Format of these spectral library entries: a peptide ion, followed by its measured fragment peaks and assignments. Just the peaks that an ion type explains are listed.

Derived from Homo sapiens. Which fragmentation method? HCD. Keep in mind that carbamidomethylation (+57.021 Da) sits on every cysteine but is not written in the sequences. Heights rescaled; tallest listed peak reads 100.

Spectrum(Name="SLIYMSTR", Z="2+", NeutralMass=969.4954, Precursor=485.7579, mz=[136.077, 158.093, 173.130, 175.120, 201.125, 249.161, 267.117, 276.169, 277.156, 295.113, 314.209, 346.176, 363.201, 476.235, 477.216, 494.242, 639.299, 640.280, 657.307, 753.372, 770.391], rel=[29, 4, 100, 14, 40, 16, 2, 1, 5, 1, 5, 5, 13, 2, 5, 43, 2, 4, 82, 2, 38], ion=["imm Y", "y1-17", "a2", "y1", "b2", "internal-IY-28", "internal-YM-28", "y2", "internal-IY", "internal-YM", "b3", "y3-17", "y3", "y4-18", "y4-17", "y4", "y5-18", "y5-17", "y5", "y6-17", "y6"])
Conf.: 99%

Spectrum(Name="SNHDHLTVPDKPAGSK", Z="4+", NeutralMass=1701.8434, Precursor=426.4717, mz=[110.072, 129.103, 130.087, 141.103, 147.114, 169.099, 173.130, 185.057, 185.093, 201.125, 213.089, 226.120, 230.134, 234.146, 244.131, 253.095, 291.169, 296.119, 313.151, 341.184, 352.662, 362.206, 391.216, 394.181, 400.222, 403.187, 422.215, 441.250, 443.715, 449.758, 452.723, 454.172, 459.260, 563.236, 574.206, 587.358, 591.229, 671.344, 702.382, 787.354, 799.437, 805.367, 886.424, 904.429], rel=[17, 98, 13, 8, 18, 8, 35, 7, 8, 12, 32, 27, 68, 9, 11, 10, 28, 22, 11, 29, 18, 38, 11, 41, 100, 32, 12, 15, 16, 9, 9, 17, 100, 16, 12, 20, 38, 8, 18, 21, 53, 11, 15, 9], ion=["imm H", "y1-18", "y1-17", "internal-PA-28", "y1", "internal-PA", "internal-TV-28", "b2-17", "internal-PD-28", "internal-TV", "internal-PD", "internal-PAG", "y5(2+)", "y2", "internal-DK", "internal-HD", "y3", "b5(2+)", "internal-PAGS", "internal-PDK", "b6(2+)", "y4", "y8-18(2+)", "b7-18(2+)", "y8(2+)", "b7(2+)", "parent-17(4+)", "y5-18", "b8-18(2+)", "y9(2+)", "b8(2+)", "b4", "y5", "a5", "b5-17", "y6", "b5", "b12(2+)", "y7", "b7-18", "y8", "b7", "b8-18", "b8"])
Conf.: 99%

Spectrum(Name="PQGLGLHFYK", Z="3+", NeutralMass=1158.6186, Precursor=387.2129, mz=[101.071, 110.071, 120.081, 129.102, 130.086, 136.076, 143.118, 147.113, 171.112, 198.124, 226.118, 228.134, 257.139, 283.142, 285.134, 297.654, 308.171, 310.176, 352.197, 382.707, 436.218, 448.197, 453.245, 455.240, 457.243, 523.278, 538.334, 549.302, 566.329, 594.301, 703.386, 764.407, 934.512], rel=[11, 100, 39, 55, 38, 31, 35, 49, 9, 9, 17, 6, 14, 25, 29, 17, 21, 31, 25, 12, 7, 7, 9, 13, 30, 15, 14, 7, 14, 26, 8, 35, 7], ion=["imm Q", "imm H", "imm F", "y1-18", "y1-17", "imm Y", "internal-GL-28", "y1", "internal-GL", "a2", "b2", "internal-GLG", "internal-HF-28", "b3", "internal-HF", "y4(2+)", "internal-GLH", "y2", "b7(2+)", "y6(2+)", "b5-17", "internal-HFY", "b5", "internal-GLHF", "y3", "y9-17(2+)", "a6", "b6-17", "b6", "y4", "b7", "y6", "y8"])
Conf.: 99%

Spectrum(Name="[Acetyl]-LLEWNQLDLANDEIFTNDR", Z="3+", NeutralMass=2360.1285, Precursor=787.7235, mz=[120.081, 159.091, 175.119, 215.138, 216.100, 229.118, 230.077, 243.133, 245.076, 301.114, 316.129, 359.119, 387.163, 404.188, 472.207, 505.237, 584.319, 635.282, 652.304, 765.389, 826.424, 876.420, 894.431, 939.503, 1009.455, 1123.505, 1167.617, 1177.512, 1194.535, 1422.644], rel=[10, 9, 18, 6, 3, 9, 9, 6, 7, 3, 6, 13, 3, 10, 3, 32, 3, 3, 100, 35, 13, 3, 19, 3, 11, 25, 3, 6, 13, 3], ion=["imm F", "imm W", "y1", "internal-LE-28", "internal-TN", "internal-LD", "internal-ND", "internal-LE", "internal-DE", "internal-AND", "internal-EW", "internal-NDE", "y3-17", "y3", "internal-NDEI", "y4", "b4", "y5-17", "y5", "y6", "b6", "y7-18", "y7", "b7", "y8", "y9", "b9", "y10-17", "y10", "y12"])
Conf.: 90%

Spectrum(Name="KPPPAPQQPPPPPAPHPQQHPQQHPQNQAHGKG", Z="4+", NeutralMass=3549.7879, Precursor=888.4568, mz=[167.117, 195.112, 204.133, 207.123, 226.118, 226.154, 235.118, 243.144, 266.149, 323.206, 354.177, 363.201, 414.222, 422.736, 462.749, 471.262, 491.295, 500.257, 519.787, 588.311, 597.310, 619.317, 713.846, 716.407, 717.678, 806.063, 844.465, 870.763, 871.097, 903.112, 936.459, 950.452, 958.961, 959.465, 1076.012, 1076.513, 1160.062, 1208.587, 1257.115, 1400.764, 1426.677], rel=[12, 24, 16, 12, 32, 28, 19, 11, 15, 22, 50, 38, 12, 41, 12, 30, 32, 15, 40, 12, 13, 25, 13, 15, 12, 17, 100, 15, 29, 19, 27, 13, 30, 58, 20, 31, 27, 53, 37, 19, 12], ion=["internal-PP-28", "internal-PP", "y2", "internal-PH-28", "internal-PQ", "b2", "internal-PH", "y3-18", "internal-PPA", "b3", "internal-PQQ", "internal-PPPA", "b8-17(2+)", "b8(2+)", "b9-17(2+)", "b9(2+)", "b5", "internal-PPAPH", "b10(2+)", "internal-PPPAPQ", "y6", "internal-PPAPQQ", "y13(2+)", "b7", "y19(3+)", "y22(3+)", "b8", "y24(3+)", "y24(3+) isotope", "y25(3+)", "y9", "y17-17(2+)", "y17(2+)", "y17(2+) isotope", "y19(2+)", "y19(2+) isotope", "y21(2+)", "y22(2+)", "y23(2+)", "b14", "y13"])
Conf.: 99%